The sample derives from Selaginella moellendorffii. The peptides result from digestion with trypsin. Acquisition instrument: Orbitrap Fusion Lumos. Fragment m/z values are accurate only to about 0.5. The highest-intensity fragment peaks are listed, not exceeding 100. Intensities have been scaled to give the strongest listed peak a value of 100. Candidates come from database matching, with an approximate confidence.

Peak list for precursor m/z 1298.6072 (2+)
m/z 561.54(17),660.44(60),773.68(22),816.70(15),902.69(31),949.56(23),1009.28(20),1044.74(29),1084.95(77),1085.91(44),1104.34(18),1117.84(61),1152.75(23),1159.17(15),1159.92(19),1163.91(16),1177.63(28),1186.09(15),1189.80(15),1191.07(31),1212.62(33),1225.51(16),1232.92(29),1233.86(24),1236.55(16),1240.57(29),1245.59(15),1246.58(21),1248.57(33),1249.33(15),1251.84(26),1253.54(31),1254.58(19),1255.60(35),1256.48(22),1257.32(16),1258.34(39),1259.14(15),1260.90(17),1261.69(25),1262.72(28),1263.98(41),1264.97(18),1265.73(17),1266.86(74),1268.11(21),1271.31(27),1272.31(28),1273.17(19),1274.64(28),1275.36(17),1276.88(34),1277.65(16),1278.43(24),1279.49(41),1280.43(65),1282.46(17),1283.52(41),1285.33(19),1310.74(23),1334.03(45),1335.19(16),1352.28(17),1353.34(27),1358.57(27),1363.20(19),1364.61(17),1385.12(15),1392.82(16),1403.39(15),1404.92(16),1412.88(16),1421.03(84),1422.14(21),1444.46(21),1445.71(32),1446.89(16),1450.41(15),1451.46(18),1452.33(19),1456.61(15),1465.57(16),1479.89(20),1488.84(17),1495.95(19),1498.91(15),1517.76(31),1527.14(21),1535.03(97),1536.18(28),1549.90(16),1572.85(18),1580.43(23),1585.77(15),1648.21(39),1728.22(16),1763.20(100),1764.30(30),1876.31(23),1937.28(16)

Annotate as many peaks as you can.
y5 561.54
y6 660.44
y7 773.68
y8 902.69
y10 1117.84
y11 1232.92
y12 1334.03
y13 1421.03
y14 1535.03
y15 1648.21
y16 1763.20
y17 1876.31
y23^2 1248.57
b9 949.56
b12 1263.98
b14 1479.89
b18 1937.28
b8-18 816.70
b10-18 1044.74
b11-17 1159.92
b15-17 1549.90
y11 13C 1233.86
b12 13C 1264.97
y12 13C 1335.19
y13 13C 1422.14
y14 13C 1536.18
y16 13C 1764.30

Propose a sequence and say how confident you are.
TDTGAQM[Oxidation]IDLNSTDSQEIVESVAR 99%

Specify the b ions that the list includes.
b9, b12, b14 and b18.

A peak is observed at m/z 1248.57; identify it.
The identity of the m/z 1248.57 peak is y23^2: the last 23 residues (DTGAQMIDLNSTDSQEIVESVAR), charge 2+.

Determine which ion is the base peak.
The identity of the m/z 1763.20 peak is y16: the last 16 residues (DLNSTDSQEIVESVAR), charge 1+.